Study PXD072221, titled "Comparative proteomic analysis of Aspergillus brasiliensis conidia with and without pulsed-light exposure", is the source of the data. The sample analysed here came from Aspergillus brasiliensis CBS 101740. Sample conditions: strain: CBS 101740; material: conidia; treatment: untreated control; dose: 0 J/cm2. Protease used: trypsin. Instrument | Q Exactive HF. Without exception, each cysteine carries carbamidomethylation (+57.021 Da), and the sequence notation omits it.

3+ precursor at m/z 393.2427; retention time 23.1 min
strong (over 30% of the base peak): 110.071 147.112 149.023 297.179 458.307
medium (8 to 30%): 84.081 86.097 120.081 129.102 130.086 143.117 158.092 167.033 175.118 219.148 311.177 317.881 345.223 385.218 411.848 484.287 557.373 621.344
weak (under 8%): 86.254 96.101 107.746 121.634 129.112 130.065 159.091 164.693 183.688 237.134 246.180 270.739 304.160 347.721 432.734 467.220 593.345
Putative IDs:
1) IRDVHVIGIR [99%]
Mods: none; Chemical formula: C52H92N18O13; Monoisotopic mass: 1176.7091 Da; Intensity explained: 44%; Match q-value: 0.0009
Peak assignments: 175.118 (y1), 345.223 (y3), 458.307 (y4), 557.373 (y5), 347.721 (y6^2), 385.218 (b3), 484.287 (b4), 621.344 (b5), 311.177 (b5^2), 158.092 (y1-17), 237.134 (internal-VH), 86.097 (imm L/I), 110.071 (imm H), 129.112 (imm R)